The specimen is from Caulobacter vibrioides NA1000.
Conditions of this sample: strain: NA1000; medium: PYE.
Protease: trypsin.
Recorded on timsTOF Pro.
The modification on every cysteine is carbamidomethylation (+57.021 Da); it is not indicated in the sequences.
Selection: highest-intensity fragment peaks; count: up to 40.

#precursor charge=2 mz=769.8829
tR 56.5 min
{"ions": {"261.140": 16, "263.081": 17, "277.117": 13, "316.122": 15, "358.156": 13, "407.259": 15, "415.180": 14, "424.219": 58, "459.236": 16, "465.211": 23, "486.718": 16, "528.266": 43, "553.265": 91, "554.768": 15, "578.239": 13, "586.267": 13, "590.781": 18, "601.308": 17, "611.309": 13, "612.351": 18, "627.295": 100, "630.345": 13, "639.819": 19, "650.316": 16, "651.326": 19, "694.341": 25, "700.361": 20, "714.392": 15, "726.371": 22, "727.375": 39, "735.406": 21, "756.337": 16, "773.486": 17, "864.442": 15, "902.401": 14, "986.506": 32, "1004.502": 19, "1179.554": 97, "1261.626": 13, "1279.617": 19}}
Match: LYFEPLTAEDVLE (99%)
Mods: none
Molecular formula: C72H107N13O24
Explained intensity: 45%
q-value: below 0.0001
Fragment assignments:
y2	261.140
internal AEDV	415.180
b3	424.219
b4	553.265
y5-H2O	586.267
internal PLTAED	627.295
b5	650.316
b7	864.442
y9	986.506
b10	1179.554